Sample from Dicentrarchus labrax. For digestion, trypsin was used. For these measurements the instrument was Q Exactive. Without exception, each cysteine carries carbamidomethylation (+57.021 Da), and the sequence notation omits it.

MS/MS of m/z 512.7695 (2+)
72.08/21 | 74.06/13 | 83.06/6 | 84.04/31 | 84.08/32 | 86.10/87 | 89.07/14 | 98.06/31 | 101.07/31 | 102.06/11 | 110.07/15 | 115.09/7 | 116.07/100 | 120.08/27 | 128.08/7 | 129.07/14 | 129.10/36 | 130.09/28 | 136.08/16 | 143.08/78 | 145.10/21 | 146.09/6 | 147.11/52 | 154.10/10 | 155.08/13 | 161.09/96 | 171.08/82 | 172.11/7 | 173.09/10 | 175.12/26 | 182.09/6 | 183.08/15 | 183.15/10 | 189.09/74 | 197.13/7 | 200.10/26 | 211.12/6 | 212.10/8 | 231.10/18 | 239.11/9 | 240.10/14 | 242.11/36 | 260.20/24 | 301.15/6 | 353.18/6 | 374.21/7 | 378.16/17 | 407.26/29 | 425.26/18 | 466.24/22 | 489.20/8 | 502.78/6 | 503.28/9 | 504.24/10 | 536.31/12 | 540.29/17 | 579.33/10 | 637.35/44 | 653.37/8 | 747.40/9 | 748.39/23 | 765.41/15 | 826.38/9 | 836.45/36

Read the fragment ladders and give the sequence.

From precursor m/z 512.7695 and charge 2+, the neutral mass comes to 1023.524 Da.

Reading the y ions from the C-terminus, with water plus a proton (19.018) as the start:
y1 147.11: +128.09 = K
y2 260.20: +113.09 = L/I
y3 407.26: +147.06 = F
y4 536.31: +129.05 = E
y5 637.35: +101.04 = T
y6 765.41: +128.06 = Q
y7 836.45: +71.04 = A
Last y -> MH+ (whole peptide): 188.08 = a mass that would fit G + M, or S + T

These steps get as far as {188.08}AQTEFLK, leaving the gaps open. Mass does not tell L from I, so L stands for either.

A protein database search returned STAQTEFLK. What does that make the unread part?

ST weighs 188.080, for the gap of 188.08.
Calculated mass 1023.524 Da; observed 1023.524 Da.

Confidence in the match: firm, 99%
Matched peaks: 161.09 a2; 86.10 imm L/I; 171.08 b2-H2O; 189.09 b2; 147.11 y1; 637.35 y5; 836.45 y7; 242.11 b3-H2O; 129.10 y1-H2O; 84.08 imm K-NH3; 84.04 imm E-H2O; 101.07 imm Q; 407.26 y3; 130.09 y1-NH3; 120.08 imm F; 200.10 internal-AQ; 260.20 y2; 748.39 y6-NH3; 145.10 internal-TA-CO; 231.10 internal-TE; 378.16 internal-TEF; 765.41 y6; 74.06 imm T; 155.08 internal-TA-H2O; 536.31 y4; 102.06 imm E; 173.09 internal-TA; 747.40 y6-H2O; 172.11 internal-AQ-CO; 374.21 y6-H2O 2+; 301.15 internal-TAQ